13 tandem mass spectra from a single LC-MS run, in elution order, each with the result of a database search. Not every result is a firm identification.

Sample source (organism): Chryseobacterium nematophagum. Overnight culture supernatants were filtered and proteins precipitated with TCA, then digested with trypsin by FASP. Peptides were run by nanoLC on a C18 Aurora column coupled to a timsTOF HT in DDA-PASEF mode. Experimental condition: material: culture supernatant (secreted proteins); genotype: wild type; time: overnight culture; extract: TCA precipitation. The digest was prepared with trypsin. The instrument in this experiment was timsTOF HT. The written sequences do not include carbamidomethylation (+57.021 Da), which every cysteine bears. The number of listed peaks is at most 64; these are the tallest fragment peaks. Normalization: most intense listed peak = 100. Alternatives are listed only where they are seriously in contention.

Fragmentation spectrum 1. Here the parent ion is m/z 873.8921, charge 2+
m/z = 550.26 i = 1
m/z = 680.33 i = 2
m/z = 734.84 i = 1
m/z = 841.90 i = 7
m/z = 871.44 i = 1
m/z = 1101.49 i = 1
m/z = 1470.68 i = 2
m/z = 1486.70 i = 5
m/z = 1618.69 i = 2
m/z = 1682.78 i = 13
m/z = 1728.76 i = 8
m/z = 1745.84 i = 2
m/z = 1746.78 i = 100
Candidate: MQ(deam)QKEDDHLAQM(ox)QK (tentative) / MQQKEDDHLAQM(ox)QK isolated at M+1 (doubtful) / MQQ(deam)KEDDHLAQM(ox)QK (doubtful)
Peak identities (first sequence): 550.26 is y4+; 734.84 is y12-H2O++; 841.90 is parent-CH4SO++; 871.44 is y7+; 1101.49 is y9+; 1486.70 is y12+; 1746.78 is parent+

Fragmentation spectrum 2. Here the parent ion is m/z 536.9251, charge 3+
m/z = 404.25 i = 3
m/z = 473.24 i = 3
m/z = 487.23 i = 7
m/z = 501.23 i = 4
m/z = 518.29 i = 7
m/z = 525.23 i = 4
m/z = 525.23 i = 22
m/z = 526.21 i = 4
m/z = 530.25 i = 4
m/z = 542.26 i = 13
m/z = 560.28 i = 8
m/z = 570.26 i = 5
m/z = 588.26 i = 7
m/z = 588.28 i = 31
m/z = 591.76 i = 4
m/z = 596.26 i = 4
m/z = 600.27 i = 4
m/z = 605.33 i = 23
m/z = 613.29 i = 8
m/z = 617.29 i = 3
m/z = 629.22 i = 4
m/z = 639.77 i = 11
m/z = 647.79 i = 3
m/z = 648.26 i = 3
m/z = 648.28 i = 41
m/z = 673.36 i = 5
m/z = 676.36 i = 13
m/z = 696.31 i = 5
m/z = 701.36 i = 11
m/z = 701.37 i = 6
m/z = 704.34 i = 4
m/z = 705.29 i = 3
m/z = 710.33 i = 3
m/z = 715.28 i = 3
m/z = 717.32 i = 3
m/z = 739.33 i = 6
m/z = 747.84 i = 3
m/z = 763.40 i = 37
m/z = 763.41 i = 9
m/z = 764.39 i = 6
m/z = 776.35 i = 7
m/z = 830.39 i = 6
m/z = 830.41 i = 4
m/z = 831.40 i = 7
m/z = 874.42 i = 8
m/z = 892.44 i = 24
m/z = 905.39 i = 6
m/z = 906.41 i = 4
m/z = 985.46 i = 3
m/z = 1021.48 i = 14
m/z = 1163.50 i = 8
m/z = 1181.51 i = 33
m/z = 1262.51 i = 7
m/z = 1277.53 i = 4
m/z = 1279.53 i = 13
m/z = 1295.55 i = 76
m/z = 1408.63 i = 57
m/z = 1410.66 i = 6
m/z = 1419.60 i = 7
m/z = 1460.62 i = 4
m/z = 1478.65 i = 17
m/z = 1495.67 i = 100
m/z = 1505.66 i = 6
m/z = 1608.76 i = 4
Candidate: ISLNCEESASNKQ(deam)K (fairly confident) / ISLNCEESASN(deam)KQK (doubtful)
Peak identities (first sequence): 404.25 is y3+; 518.29 is y4+; 588.28 is b5+; 605.33 is y5+; 639.77 is y11-NH3++; 648.28 is y11++; 676.36 is y6+; 696.31 is y12-NH3++; 717.32 is b6+; 739.33 is y13-H2O++; 763.40 is y7+; 874.42 is y8-H2O+; 892.44 is y8+; 1021.48 is y9+; 1163.50 is y10-H2O+; 1181.51 is y10+; 1277.53 is y11-H2O+; 1295.55 is y11+; 1408.63 is y12+; 1478.65 is y13-NH3+; 1495.67 is y13+; 1608.76 is parent+

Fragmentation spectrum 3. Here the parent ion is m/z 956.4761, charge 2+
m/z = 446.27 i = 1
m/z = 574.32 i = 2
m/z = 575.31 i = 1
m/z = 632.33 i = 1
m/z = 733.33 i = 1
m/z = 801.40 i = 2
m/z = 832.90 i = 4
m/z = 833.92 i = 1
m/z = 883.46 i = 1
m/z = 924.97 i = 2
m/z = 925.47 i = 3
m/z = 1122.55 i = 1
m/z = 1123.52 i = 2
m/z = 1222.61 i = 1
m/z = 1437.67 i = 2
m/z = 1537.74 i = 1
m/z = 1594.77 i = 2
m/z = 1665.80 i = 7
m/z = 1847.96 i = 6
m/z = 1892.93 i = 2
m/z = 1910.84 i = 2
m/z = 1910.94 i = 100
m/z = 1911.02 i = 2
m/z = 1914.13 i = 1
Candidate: FVAGVTDVSKEM(ox)GGIQ(deam)EK (leaning)
Peak identities: 575.31 is y5+; 632.33 is y6+; 1123.52 is y10+; 1222.61 is y11+; 1537.74 is y14+; 1594.77 is y15+; 1665.80 is y16+

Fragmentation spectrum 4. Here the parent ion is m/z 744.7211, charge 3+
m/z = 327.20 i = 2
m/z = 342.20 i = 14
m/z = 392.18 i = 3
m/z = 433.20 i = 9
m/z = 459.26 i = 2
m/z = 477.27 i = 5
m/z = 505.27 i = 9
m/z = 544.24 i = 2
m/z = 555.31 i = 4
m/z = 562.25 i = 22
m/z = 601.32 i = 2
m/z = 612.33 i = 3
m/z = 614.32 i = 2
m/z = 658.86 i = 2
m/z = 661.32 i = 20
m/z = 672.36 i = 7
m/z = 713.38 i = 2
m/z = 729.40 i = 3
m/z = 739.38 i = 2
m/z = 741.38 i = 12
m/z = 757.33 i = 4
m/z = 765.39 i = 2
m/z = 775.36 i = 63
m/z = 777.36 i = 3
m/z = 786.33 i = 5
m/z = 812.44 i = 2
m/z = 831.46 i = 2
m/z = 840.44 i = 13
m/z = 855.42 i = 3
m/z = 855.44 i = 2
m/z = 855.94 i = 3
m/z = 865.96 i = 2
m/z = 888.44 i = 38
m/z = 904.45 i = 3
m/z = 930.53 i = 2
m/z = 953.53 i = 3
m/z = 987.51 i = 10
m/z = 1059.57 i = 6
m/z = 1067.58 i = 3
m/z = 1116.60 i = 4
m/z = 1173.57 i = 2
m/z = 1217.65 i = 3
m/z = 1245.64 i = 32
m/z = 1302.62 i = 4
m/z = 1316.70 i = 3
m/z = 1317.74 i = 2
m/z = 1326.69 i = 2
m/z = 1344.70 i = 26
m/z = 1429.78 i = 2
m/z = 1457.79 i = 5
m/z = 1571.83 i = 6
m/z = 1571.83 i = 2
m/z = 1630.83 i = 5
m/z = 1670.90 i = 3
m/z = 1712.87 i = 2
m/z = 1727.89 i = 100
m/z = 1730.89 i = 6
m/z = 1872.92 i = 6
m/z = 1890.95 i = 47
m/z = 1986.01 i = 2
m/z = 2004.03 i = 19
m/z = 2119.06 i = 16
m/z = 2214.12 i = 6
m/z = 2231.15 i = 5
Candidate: LDIYPTKVEGQ(deam)VINVEGNDK (confident)
Peak identities: 342.20 is b3+; 392.18 is DIY internal; 433.20 is y4+; 477.27 is a4+; 505.27 is b4+; 544.24 is y5-H2O+; 555.31 is PTKVE internal; 562.25 is y5+; 612.33 is PTKVEG internal; 614.32 is b11-H2O++; 661.32 is y6+; 729.40 is b13++; 765.39 is y14++; 775.36 is y7+; 831.46 is b7+; 855.44 is y16-H2O++; 855.94 is y16-NH3++; 888.44 is y8+; 930.53 is b8+; 987.51 is y9+; 1059.57 is b9+; 1116.60 is b10+; 1173.57 is y11+; 1217.65 is a11+; 1245.64 is b11+; 1302.62 is y12+; 1316.70 is a12+; 1326.69 is b12-H2O+; 1344.70 is b12+; 1457.79 is b13+; 1571.83 is b14+; 1630.83 is y15+; 1670.90 is b15+; 1727.89 is y16+; 1872.92 is y17-H2O+; 1890.95 is y17+; 1986.01 is y18-H2O+; 2004.03 is y18+; 2119.06 is y19+

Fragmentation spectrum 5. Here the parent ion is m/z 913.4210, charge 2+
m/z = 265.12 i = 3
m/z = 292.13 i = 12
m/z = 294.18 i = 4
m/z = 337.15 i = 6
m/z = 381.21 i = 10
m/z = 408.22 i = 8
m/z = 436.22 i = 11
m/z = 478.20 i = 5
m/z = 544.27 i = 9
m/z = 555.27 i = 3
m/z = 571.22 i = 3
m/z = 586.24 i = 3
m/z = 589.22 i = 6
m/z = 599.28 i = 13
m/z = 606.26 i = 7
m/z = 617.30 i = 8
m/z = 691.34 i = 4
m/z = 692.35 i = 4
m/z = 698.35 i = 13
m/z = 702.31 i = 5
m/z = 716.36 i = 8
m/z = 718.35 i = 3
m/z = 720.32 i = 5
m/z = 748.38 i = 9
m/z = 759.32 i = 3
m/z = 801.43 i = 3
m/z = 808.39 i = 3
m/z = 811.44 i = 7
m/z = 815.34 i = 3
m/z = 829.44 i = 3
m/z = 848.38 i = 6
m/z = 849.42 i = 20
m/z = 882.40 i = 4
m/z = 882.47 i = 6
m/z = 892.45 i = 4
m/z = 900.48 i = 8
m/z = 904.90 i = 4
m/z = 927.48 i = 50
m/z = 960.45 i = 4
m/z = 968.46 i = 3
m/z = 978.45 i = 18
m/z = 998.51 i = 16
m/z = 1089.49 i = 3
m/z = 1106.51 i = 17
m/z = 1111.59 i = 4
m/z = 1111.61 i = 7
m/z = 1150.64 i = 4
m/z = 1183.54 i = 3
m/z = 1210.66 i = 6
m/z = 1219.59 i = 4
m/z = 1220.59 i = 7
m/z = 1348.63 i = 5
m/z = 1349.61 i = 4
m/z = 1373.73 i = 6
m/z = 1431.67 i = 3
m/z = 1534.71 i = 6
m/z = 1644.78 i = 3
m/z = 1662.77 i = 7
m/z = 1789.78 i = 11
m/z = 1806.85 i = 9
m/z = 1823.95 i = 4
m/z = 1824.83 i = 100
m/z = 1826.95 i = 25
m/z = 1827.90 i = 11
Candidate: YQGQ(deam)ELQETGFYSFK (fairly confident)
Peak identities: 292.13 is b2+; 294.18 is y2+; 381.21 is y3+; 478.20 is b4+; 544.27 is y4+; 589.22 is b5-H2O+; 691.34 is y5+; 702.31 is b6-H2O+; 720.32 is b6+; 748.38 is y6+; 848.38 is b7+; 849.42 is y7+; 904.90 is parent-NH3++; 960.45 is y8-H2O+; 978.45 is y8+; 1089.49 is y9-NH3+; 1106.51 is y9+; 1219.59 is y10+; 1348.63 is y11+; 1534.71 is y13+; 1644.78 is y14-H2O+; 1662.77 is y14+

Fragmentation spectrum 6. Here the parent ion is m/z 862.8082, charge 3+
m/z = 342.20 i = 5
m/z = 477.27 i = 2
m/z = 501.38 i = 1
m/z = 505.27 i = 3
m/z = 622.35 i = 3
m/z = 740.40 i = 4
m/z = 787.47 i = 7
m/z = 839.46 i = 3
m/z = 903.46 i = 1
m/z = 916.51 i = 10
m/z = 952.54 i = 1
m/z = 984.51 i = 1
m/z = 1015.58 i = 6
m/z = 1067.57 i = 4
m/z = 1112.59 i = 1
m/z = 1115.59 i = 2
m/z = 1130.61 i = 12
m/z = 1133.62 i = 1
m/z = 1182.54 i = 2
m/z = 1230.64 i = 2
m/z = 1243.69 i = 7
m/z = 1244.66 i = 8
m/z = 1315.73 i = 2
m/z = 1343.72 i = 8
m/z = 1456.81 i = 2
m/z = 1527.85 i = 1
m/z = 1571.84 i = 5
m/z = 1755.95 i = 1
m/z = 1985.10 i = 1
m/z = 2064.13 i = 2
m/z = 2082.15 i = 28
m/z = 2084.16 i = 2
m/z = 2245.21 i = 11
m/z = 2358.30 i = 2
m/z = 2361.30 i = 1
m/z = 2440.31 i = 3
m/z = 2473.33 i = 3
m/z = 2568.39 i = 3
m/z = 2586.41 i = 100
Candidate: LDIYPTKVEGQVIN(deam)VEGNDKILK (confident)
Peak identities: 342.20 is b3+; 477.27 is a4+; 501.38 is y4+; 505.27 is b4+; 622.35 is y11++; 787.47 is y7+; 916.51 is y8+; 1015.58 is y9+; 1112.59 is y10-H2O+; 1130.61 is y10+; 1243.69 is y11+; 1244.66 is b11+; 1315.73 is a12+; 1343.72 is b12+; 1456.81 is b13+; 1527.85 is y14+; 1571.84 is b14+; 1755.95 is y16+; 1985.10 is y18+; 2064.13 is y19-H2O+; 2082.15 is y19+; 2245.21 is y20+; 2358.30 is y21+; 2440.31 is b22+; 2473.33 is y22+; 2586.41 is parent+

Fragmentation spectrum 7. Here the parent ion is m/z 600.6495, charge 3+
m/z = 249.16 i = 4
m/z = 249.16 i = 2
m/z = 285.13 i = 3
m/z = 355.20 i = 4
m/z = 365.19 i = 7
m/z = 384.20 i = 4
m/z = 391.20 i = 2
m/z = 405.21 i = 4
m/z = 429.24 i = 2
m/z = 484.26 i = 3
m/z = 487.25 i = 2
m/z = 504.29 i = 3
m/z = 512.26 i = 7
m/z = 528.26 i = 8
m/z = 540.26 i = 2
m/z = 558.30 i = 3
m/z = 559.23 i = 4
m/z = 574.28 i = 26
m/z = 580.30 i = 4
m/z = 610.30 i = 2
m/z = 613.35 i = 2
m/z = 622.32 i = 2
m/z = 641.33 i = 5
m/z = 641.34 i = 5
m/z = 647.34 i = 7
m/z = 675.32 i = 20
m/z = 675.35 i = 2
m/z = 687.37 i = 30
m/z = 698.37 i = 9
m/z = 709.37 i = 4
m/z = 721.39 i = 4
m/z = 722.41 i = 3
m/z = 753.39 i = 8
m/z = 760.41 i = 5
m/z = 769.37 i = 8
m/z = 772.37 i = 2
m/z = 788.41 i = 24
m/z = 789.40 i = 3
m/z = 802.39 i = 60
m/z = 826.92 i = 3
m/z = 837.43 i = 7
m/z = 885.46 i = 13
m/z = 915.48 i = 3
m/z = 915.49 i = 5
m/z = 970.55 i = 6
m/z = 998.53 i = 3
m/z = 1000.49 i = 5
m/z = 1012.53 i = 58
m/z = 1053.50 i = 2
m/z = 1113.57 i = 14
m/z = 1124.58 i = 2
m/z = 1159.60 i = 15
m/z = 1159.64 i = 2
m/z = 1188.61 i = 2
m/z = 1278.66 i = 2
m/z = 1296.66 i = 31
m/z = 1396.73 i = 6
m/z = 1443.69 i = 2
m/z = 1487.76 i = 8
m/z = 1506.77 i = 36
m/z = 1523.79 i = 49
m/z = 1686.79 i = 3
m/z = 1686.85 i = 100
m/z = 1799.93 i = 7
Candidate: IYQVHFPIDISNQ(deam)PK (tentative) / IYQVHFPIDISN(deam)QPK (tentative)
Peak identities (first sequence): 249.16 is a2+; 285.13 is HF internal; 355.20 is y3-H2O+; 365.19 is QVH internal; 384.20 is VHF internal; 391.20 is YQV internal; 405.21 is b3+; 429.24 is IDIS internal; 487.25 is y4+; 504.29 is b4+; 512.26 is QVHF internal; 528.26 is YQVH internal; 574.28 is y5+; 580.30 is y10++; 613.35 is a5+; 641.34 is b5+; 687.37 is y6+; 698.37 is y12++; 753.39 is y13-H2O++; 760.41 is a6+; 788.41 is b6+; 802.39 is y7+; 885.46 is b7+; 915.48 is y8+; 1012.53 is y9+; 1113.57 is b9+; 1159.60 is y10+; 1278.66 is y11-H2O+; 1296.66 is y11+; 1506.77 is y13-NH3+; 1523.79 is y13+; 1686.85 is y14+; 1799.93 is parent+

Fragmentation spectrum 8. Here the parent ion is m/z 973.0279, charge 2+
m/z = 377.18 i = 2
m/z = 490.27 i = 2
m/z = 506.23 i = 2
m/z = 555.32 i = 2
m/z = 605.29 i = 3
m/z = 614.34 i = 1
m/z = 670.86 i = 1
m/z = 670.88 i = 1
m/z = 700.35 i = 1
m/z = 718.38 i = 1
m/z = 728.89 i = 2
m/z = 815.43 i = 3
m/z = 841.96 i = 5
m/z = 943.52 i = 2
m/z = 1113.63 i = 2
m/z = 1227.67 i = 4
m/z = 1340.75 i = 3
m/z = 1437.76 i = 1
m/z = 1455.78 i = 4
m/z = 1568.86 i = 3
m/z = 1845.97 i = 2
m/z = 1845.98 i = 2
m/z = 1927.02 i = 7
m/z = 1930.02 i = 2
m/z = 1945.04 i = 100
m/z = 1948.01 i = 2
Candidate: VYNLDINGLKN(deam)ALSNAPK (tentative) / VYNLDINGLKNALSN(deam)APK (tentative)
Peak identities (first sequence): 377.18 is b3+; 490.27 is b4+; 506.23 is YNLD internal; 605.29 is b5+; 614.34 is y12++; 670.88 is y13++; 718.38 is b6+; 815.43 is y8+; 841.96 is y16++; 943.52 is y9+; 1113.63 is y11+; 1227.67 is y12+; 1340.75 is y13+; 1437.76 is y14-H2O+; 1455.78 is y14+; 1568.86 is y15+; 1845.97 is y17+; 1945.04 is parent+

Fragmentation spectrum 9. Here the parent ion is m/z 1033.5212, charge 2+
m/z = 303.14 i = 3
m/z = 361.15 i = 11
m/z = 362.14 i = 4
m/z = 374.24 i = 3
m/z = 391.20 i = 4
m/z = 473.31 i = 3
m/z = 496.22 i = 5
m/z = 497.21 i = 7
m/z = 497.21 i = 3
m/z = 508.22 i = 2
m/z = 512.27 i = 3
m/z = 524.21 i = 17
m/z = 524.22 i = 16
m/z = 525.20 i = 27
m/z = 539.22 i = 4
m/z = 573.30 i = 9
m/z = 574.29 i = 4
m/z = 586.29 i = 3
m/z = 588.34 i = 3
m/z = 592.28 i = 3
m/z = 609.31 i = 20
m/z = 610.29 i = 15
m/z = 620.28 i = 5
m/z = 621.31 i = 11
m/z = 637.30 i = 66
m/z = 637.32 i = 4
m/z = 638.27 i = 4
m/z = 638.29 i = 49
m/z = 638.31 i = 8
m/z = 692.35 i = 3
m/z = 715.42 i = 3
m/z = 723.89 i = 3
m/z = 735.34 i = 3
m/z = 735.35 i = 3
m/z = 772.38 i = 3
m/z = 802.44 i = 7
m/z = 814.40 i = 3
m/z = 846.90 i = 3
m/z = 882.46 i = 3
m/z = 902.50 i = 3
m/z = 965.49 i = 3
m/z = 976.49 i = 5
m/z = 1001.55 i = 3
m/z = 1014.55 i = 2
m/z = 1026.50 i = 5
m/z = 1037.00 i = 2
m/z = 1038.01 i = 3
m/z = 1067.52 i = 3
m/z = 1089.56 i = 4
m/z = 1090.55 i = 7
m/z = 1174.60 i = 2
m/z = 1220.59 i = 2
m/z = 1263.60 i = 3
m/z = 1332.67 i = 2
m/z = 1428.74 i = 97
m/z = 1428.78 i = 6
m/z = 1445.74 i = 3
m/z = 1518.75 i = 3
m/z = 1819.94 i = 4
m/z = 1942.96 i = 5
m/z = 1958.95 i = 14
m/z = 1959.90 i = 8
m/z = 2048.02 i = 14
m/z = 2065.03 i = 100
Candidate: M(ox)VN(deam)YIPIEGMVSQNVLNK (doubtful) / M(ox)VNYIPIEGMVSQNVLNK isolated at M+1 (doubtful) / M(ox)VNYIPIEGMVSQN(deam)VLNK (doubtful)
Peak identities (first sequence): 362.14 is b3+; 374.24 is y3+; 473.31 is y4+; 497.21 is a4+; 525.20 is b4+; 574.29 is b5-CH4SO+; 610.29 is a5+; 620.28 is b5-H2O+; 638.29 is b5+; 715.42 is y6+; 735.34 is b6+; 802.44 is y7+; 1089.56 is y10+; 1428.74 is y13+; 1819.94 is y16+

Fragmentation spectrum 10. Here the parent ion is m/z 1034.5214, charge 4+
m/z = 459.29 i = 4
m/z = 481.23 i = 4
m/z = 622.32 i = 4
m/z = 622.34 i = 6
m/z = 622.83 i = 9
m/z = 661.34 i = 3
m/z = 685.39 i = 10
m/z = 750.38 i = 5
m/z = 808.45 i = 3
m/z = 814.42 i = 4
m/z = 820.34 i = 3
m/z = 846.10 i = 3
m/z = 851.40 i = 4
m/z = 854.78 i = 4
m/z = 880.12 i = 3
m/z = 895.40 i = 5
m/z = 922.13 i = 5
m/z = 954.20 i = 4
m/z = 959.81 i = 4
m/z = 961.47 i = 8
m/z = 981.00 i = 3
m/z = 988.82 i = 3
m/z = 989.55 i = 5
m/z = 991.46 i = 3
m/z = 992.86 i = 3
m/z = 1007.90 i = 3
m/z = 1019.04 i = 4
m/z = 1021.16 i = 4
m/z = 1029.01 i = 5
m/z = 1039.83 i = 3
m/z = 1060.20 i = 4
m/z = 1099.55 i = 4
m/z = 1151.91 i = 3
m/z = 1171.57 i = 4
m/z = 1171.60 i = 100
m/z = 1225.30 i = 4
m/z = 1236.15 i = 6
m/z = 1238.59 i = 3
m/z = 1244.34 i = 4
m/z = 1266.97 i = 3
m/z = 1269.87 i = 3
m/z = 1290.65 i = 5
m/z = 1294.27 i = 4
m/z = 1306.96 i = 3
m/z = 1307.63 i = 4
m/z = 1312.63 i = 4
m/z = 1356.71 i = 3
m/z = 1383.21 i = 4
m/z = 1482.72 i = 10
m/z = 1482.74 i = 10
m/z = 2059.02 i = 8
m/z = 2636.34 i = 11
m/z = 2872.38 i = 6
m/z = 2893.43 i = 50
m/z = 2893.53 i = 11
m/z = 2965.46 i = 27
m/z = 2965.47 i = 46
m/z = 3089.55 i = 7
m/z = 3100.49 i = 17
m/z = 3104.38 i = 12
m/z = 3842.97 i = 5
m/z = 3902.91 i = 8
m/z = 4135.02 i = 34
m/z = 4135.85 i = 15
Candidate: FSDNENLIIKFPDAEGNIKN(deam)YIVQEAPIM(ox)EPELQAK (tentative) / FSDNENLIIKFPDAEGN(deam)IKNYIVQEAPIM(ox)EPELQAK (doubtful) / FSDNENLIIKFPDAEGNIKNYIVQ(deam)EAPIM(ox)EPELQAK (doubtful)
Peak identities (first sequence): 459.29 is y4+; 481.23 is y8++; 661.34 is b11++; 685.39 is y6+; 750.38 is y13++; 814.42 is y7+; 820.34 is b7+; 922.13 is b24+++; 961.47 is y8+; 988.82 is b26+++; 1021.16 is b27+++; 1171.60 is y10+; 1482.72 is y13-NH3+; 1482.74 is b26++; 2636.34 is b23+; 2893.43 is b25+; 3089.55 is y27+

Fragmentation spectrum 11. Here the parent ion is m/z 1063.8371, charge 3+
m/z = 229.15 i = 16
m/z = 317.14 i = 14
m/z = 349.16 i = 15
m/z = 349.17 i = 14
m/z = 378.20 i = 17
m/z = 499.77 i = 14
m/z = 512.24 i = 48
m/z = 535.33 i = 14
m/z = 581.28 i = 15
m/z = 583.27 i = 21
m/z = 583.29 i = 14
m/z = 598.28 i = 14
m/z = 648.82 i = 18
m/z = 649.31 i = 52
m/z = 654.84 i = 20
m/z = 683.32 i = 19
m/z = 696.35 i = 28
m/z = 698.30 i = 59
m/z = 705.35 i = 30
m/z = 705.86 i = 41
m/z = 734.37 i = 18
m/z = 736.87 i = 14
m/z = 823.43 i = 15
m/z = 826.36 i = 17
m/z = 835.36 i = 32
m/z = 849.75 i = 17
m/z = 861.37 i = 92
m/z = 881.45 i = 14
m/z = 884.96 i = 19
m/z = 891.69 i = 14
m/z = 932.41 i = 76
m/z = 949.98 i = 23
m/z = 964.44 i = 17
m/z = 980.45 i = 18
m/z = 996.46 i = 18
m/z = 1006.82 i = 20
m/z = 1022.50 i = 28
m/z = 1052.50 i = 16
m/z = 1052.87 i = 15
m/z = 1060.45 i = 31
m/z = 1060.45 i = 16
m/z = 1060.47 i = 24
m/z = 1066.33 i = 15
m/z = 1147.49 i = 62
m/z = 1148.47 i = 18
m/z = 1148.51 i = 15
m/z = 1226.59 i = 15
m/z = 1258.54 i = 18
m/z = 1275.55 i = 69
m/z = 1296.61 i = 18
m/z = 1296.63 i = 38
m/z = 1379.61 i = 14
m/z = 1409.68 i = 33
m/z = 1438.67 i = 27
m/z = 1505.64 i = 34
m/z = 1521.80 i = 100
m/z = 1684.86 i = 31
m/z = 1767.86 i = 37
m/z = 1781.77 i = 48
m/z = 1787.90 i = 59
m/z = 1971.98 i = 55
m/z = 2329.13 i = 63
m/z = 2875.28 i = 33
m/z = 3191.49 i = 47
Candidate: LTTPYGTFN(deam)TQAIIYTQGASQAYDAYDSK (leaning) / LTTPYGTFNTQ(deam)AIIYTQGASQAYDAYDSK (doubtful) / LTTPYGTFNTQAIIYTQ(deam)GASQAYDAYDSK (doubtful)
Peak identities (first sequence): 349.17 is y3+; 512.24 is y4+; 583.27 is y5+; 698.30 is y6+; 734.37 is b7+; 861.37 is y7+; 881.45 is b8+; 932.41 is y8+; 996.46 is b9+; 1060.45 is y9+; 1147.49 is y10+; 1258.54 is y12-NH3+; 1275.55 is y12+; 1296.61 is b12+; 1409.68 is b13+; 1971.98 is b18+; 2329.13 is b22+

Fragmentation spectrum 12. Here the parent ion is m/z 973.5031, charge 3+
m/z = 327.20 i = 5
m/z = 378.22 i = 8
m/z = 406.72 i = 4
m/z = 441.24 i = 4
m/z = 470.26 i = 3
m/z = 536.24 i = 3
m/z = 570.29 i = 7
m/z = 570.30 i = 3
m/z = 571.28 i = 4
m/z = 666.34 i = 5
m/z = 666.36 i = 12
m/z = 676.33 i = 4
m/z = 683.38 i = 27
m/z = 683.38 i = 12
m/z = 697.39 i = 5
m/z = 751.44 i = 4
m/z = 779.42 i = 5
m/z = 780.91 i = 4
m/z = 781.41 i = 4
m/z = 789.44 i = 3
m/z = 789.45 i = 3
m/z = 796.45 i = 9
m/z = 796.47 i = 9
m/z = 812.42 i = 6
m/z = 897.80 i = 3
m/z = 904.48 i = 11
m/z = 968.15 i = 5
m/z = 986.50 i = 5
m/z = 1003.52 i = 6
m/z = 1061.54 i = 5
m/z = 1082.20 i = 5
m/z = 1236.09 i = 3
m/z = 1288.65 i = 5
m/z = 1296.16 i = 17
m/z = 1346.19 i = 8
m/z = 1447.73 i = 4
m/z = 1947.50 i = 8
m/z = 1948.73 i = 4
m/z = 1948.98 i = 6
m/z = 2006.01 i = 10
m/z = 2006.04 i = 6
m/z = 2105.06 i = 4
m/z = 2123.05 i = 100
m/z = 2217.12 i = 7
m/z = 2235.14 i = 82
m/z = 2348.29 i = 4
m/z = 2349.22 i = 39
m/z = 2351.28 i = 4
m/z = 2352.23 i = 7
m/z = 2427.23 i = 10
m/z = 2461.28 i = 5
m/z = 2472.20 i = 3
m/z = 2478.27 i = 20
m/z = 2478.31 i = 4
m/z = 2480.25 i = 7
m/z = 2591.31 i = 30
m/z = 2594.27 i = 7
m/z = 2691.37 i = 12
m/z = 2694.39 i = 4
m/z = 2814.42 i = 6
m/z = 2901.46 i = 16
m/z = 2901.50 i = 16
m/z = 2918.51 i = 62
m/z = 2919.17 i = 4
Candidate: LNVNELIN(deam)GNYLISLDLDN(deam)GQKVTEK (tentative) / LNVNELINGNYLISLDLDN(deam)GQKVTEK isolated at M+1 (doubtful) / LNVNELINGN(deam)YLISLDLDN(deam)GQKVTEK (doubtful)
Peak identities (first sequence): 327.20 is b3+; 441.24 is b4+; 470.26 is NELI internal; 570.29 is b5+; 683.38 is b6+; 779.42 is b7-NH3+; 780.91 is y14++; 781.41 is y14++ M+1; 789.45 is y7+; 796.47 is b7+; 897.80 is y24+++; 904.48 is y8+; 1346.19 is y24++; 1447.73 is y13+; 2105.06 is y19-H2O+; 2123.05 is y19+; 2349.22 is y21+; 2478.27 is y22+; 2691.37 is y24+; 2918.51 is parent+

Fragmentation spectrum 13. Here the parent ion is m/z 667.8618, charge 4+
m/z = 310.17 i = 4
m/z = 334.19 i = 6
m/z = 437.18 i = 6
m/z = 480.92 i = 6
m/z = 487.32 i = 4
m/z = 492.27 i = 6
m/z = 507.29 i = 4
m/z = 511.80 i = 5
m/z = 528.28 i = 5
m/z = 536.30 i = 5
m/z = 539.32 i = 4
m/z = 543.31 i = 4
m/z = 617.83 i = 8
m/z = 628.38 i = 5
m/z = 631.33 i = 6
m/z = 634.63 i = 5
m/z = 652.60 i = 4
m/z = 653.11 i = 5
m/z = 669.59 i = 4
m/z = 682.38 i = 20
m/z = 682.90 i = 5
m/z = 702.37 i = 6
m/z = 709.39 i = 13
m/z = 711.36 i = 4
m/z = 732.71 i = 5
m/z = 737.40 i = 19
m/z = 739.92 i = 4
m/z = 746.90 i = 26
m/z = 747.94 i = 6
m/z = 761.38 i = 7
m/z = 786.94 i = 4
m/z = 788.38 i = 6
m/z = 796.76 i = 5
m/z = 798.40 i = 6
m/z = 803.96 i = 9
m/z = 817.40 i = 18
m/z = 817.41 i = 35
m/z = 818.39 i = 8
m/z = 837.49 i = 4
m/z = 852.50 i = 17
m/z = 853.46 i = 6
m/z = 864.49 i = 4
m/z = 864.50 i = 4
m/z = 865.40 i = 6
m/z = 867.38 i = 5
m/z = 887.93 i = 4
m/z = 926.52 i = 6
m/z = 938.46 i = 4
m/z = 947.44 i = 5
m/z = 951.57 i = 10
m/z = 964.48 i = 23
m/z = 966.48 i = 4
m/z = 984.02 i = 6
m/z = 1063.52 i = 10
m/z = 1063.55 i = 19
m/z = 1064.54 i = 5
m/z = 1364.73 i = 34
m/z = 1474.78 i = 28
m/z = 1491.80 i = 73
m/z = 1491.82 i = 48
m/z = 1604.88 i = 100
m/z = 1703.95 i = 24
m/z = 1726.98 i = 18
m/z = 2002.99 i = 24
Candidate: KAVNTSTDFVIQ(deam)LDNAIKNSYVVK (tentative) / KAVNTSTDFVIQLDN(deam)AIKNSYVVK (doubtful)
Peak identities (first sequence): 682.38 is y12++; 702.37 is b7+; 709.39 is y6+; 746.90 is y13++; 817.40 is b8+; 837.49 is y7+; 926.52 is y16++; 947.44 is b9-NH3+; 964.48 is b9+; 984.02 is y17++; 1063.55 is b10+; 1474.78 is y13-H2O+